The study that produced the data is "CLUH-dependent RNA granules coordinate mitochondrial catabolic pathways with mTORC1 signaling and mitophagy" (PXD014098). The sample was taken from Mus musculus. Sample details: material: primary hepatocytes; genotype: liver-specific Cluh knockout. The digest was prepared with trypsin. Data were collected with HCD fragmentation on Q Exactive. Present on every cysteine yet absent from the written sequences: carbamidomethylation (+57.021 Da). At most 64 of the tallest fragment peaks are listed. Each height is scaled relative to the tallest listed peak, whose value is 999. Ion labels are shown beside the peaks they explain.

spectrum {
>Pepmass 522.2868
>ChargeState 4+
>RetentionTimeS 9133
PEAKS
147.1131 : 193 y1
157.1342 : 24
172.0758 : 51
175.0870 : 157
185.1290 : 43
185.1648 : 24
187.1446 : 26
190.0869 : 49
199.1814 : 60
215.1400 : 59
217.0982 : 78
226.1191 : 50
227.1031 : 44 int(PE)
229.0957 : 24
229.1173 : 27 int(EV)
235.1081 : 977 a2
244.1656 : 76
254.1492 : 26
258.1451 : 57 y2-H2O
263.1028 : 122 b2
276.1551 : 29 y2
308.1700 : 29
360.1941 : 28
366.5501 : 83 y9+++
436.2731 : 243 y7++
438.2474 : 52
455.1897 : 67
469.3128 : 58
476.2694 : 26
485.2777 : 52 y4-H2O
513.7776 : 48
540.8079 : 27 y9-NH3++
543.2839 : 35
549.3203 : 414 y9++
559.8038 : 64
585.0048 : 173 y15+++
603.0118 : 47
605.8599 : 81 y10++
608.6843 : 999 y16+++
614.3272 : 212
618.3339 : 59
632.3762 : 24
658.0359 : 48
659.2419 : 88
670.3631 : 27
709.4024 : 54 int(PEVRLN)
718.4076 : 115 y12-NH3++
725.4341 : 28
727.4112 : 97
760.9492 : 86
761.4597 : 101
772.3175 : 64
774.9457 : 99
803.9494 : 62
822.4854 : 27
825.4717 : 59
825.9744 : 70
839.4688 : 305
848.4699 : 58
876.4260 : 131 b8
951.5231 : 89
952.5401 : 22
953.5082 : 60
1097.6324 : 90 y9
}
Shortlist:
* DFASRGIEIPEVRLNLEK, probability 90%
Mods: none
Elemental formula: C92H152N26O29
Intensity explained: 58%
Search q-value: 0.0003
Protein: Dihydrolipoyl dehydrogenase, mitochondrial (Dld, O08749)
Organism: Mus musculus
Observed mass: 2085.118 Da
Residues whose order the peaks leave open: D1-F2, S4-E8, P10-E11, V12-L16